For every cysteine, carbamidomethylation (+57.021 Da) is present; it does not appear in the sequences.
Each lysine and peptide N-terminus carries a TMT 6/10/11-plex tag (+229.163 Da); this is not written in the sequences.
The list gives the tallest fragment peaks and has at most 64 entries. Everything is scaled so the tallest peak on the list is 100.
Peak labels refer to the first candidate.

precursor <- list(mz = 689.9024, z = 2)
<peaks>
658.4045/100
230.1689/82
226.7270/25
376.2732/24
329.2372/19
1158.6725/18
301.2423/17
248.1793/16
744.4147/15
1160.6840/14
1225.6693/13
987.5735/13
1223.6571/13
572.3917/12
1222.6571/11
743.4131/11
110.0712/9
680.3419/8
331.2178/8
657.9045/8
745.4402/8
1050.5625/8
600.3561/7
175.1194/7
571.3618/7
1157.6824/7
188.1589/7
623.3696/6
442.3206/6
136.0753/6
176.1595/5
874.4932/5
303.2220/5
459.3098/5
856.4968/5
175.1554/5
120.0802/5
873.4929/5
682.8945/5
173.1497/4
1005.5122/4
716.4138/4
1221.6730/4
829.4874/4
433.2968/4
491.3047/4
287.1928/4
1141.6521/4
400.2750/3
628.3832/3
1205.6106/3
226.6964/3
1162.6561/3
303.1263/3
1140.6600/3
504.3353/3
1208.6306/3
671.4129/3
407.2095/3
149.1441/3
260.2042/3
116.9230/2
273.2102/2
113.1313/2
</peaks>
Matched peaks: 376.2732 -> y1 +K | 1050.5625 -> y7 | 329.2372 -> b1 +V | 442.3206 -> b2 +I | 571.3618 -> b3 +E | 628.3832 -> b4 +G | 743.4131 -> b5 +D | 856.4968 -> b6 +L | 459.3098 -> y2-CH4SO | 572.3917 -> y3-CH4SO | 873.4929 -> y6-CH4SO | 301.2423 -> a1 | 657.9045 -> prec-CH4SO^2 | 230.1689 -> intact tag
Rank 1: VIEGDLM[Oxidation]K, fairly confident
Formula: C55[13C]8H109N11[15N]2O18S
Calculated mass: 1377.7943 Da
Error: -3.0 ppm
Matched intensity: 34%
Cleavages seen: 7 of 7
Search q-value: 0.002
Residues the ladder does not order: none

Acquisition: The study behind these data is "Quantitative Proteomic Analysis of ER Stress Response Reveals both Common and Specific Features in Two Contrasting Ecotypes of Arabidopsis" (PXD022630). Sample organism: Arabidopsis thaliana. Whole 9-day-old seedlings treated 12 h with 5 µg/mL tunicamycin or untreated; urea lysis, TCA precipitation, trypsin digestion, TMT labelling, high-pH reverse-phase fractionation, nanoLC-MS/MS on Q Exactive Plus. Digested with trypsin. Fragmentation | HCD.